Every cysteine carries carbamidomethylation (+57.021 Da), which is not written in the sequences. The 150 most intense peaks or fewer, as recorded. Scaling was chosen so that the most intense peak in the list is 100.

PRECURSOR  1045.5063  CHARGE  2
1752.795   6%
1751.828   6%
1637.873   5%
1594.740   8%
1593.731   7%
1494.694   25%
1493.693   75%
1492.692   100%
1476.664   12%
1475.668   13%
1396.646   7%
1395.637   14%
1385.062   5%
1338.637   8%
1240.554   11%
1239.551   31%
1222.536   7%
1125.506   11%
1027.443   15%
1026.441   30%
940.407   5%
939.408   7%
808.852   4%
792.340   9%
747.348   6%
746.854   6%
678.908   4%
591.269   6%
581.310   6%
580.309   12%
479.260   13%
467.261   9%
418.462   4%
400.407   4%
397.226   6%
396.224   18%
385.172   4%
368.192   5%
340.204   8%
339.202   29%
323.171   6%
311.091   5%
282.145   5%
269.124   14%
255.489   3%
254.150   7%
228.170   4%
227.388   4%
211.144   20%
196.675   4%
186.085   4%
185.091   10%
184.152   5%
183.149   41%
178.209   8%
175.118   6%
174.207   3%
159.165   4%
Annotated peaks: 175.118: y1, 183.149: a2, 184.152: a2 isotope, 186.085: internal-QG, 211.144: b2, 254.150: internal-PGV, 339.202: b3, 340.204: b3 isotope, 368.192: internal-PGVN, 396.224: b4, 397.226: b4 isotope, 467.261: internal-PGVNV, 479.260: b5-H2O, 580.309: b6-H2O, 581.310: b6-H2O isotope, 591.269: y5, 746.854: y14++, 792.340: y7, 939.408: y8, 940.407: y8 isotope, 1026.441: y9, 1027.443: y9 isotope, 1125.506: y10, 1239.551: y11, 1240.554: y11 isotope, 1395.637: y13, 1396.646: y13 isotope, 1475.668: y14-NH3, 1476.664: y14-NH3 isotope, 1492.692: y14, 1493.693: y14 isotope, 1494.694: y14 2nd isotope, 1593.731: y15, 1594.740: y15 isotope
Leading candidate: (+26)-ALQGTTPGVNVSFNSGNMNR
How sure: good, 85%
PTMs: an acetaldehyde adduct on the N-terminus | Calculated monoisotopic mass: 2089.0011 Da | Precursor error: -1.5 ppm | Protein's organism: Flavobacterium johnsoniae | Stretches of unproven order: A1-L2, G8-V9, N14-S15, G16-N19

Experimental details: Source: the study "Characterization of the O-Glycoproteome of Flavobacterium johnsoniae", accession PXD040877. Sample origin: Flavobacterium johnsoniae UW101. The digesting enzyme was trypsin. Measured on Orbitrap Fusion Lumos.